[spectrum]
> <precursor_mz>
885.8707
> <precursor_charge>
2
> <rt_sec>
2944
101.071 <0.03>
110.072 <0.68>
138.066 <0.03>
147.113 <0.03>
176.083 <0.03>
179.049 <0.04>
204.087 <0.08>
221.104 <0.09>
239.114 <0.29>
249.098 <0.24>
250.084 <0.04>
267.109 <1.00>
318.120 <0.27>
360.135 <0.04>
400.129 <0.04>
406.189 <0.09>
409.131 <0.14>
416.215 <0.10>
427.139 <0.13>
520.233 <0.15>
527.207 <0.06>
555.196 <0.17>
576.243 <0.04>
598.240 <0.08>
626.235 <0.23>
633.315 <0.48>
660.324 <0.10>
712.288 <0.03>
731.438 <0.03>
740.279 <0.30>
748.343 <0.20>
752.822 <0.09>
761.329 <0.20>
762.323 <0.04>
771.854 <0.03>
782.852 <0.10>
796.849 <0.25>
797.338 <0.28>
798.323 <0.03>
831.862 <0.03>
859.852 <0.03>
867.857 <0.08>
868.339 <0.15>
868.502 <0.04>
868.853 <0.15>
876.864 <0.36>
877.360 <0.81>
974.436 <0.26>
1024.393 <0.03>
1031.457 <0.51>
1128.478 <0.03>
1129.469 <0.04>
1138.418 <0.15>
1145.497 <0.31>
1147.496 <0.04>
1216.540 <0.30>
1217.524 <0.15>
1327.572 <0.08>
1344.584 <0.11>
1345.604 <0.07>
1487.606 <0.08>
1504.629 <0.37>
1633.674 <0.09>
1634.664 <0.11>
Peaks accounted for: y1 = 179.05; y2 = 250.08; y3 = 406.19; y4 = 520.23; y5 = 633.32; y6 = 748.34; y8 = 974.44; y9 = 1031.46; y10 = 1145.50; y11 = 1216.54; y12 = 1344.58; y13 = 1504.63; y13++ = 752.82; y14 = 1633.67; b2 = 267.11; b3 = 427.14; b4 = 555.20; b5 = 626.24; b6 = 740.28; b10 = 1138.42; b13++ = 761.33; b14++ = 796.85; y10-NH3 = 1128.48; y12-NH3 = 1327.57; y13-NH3 = 1487.61; b2-H2O = 249.10; b3-H2O = 409.13; a2 = 239.11; a4 = 527.21; a5 = 598.24; a6 = 712.29; precursor-H2O++ = 876.86; precursor-NH3++ = 877.36; internal-C(cam)QA = 360.14; immonium Q = 101.07; immonium H = 110.07; y14 13C = 1634.66
Leading candidate: HEC(cam)QANGPEDLNRAC(cam)
Match confidence: 99%
Molecular formula: C68H107N25O27S2 | Matched intensity: 80% | Bonds covered: 13 of 14 | Taxon: Homo sapiens | Observed mass: 1769.727 Da

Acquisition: Source species: Homo sapiens. Sample conditions: material: colorectal tissue, microdissected cells (FFPE); clinical group: adenoma. The method of fragmentation was HCD.